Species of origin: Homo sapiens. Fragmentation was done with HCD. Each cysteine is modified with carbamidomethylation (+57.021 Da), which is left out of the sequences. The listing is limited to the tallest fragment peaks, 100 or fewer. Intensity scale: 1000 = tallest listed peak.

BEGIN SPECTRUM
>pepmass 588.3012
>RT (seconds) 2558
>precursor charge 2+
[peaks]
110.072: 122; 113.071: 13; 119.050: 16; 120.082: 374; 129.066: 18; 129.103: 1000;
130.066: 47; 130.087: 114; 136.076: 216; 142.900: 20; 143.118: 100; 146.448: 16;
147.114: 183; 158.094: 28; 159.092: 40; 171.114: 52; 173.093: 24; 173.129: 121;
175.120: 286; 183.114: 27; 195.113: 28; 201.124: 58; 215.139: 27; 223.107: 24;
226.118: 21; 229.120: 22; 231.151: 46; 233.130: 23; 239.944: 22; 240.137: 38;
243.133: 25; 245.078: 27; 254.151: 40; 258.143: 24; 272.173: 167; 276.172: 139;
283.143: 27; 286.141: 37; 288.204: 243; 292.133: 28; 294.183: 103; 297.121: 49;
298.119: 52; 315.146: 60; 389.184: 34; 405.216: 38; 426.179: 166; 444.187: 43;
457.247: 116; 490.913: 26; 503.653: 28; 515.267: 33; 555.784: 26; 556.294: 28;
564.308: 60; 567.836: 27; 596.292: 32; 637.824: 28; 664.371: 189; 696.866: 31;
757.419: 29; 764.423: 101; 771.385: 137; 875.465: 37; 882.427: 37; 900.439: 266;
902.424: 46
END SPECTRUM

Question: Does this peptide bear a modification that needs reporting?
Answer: No modifications to list.

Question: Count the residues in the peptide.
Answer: Residues: 8.

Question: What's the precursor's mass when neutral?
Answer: 1174.588 Da, found by subtracting 1.00728 from the m/z and multiplying the difference by 2.

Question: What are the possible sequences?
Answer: FKEWQYFK (strong)

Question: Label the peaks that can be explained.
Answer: 147.11 = y1 | 294.18 = y2 | 457.25 = y3 | 771.39 = y5 | 900.44 = y6 | 276.17 = b2 | 405.22 = b3 | 882.43 = b6 | 129.10 = y1-18 | 130.09 = y1-17 | 426.18 = EWQ-18 internal | 444.19 = EWQ internal | 120.08 = immonium F | 136.08 = immonium Y | 159.09 = immonium W

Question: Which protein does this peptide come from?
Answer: N-acetylgalactosaminyltransferase 7 (GALNT7, Q86SF2), residues 605 to 612.

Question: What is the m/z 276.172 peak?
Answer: The peak at m/z 276.172 belongs to b2, i.e. the first 2 residues (FK), charge 1+.